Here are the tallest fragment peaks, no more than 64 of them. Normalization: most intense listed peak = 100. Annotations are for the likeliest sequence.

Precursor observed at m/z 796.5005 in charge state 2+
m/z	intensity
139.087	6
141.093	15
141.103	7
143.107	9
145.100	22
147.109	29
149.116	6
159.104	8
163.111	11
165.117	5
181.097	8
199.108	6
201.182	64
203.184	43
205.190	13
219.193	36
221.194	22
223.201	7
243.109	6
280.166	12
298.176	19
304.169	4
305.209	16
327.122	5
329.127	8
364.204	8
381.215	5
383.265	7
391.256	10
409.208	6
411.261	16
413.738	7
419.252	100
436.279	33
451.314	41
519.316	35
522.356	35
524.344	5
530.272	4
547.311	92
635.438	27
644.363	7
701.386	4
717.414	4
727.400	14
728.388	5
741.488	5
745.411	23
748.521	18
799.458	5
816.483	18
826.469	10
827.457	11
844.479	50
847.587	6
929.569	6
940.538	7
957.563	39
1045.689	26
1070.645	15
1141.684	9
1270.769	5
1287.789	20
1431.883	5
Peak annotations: y1+ +K[iTRAQ8plex] = 451.314, y2+ +A = 522.356, y3+ +I = 635.438, y4+ +I = 748.521, y5+ +V = 847.587, y7+ +PT = 1045.689, b1+ +[iTRAQ8plex]-N = 419.252, b2+ +Q = 547.311, b3+ +P = 644.363, b4+ +T = 745.411, b5+ +V = 844.479, b6+ +I = 957.563, b7+ +I = 1070.645, b8+ +A = 1141.684, b4-H2O+ = 727.400, b4-NH3+ = 728.388, b5-H2O+ = 826.469, b5-NH3+ = 827.457, b6-NH3+ = 940.538, a1+ = 391.256, a2+ = 519.316, a4+ = 717.414, a5+ = 816.483, a6+ = 929.569, internal PT-H2O = 181.097, internal PT = 199.108, internal PTV-H2O = 280.166, internal PTV = 298.176, internal PTVI = 411.261, internal PTVII = 524.344, intact tag = 305.209
Proposed sequence: [iTRAQ8plex]-NQPTVIIAK[iTRAQ8plex]
Confidence: 0.99
Matched intensity: 61%
Cleavages seen: 8 of 8
Taxon: Capra hircus
Precursor neutral mass: 1590.986 Da

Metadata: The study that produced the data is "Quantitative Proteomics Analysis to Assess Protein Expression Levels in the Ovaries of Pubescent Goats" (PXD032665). Material from Capra hircus was analysed. Sample details: strain: Anhui white goat; material: ovary; itraq mix: prepubertal and pubertal ovaries. Cleaved with trypsin. For these measurements the instrument was Q Exactive HF.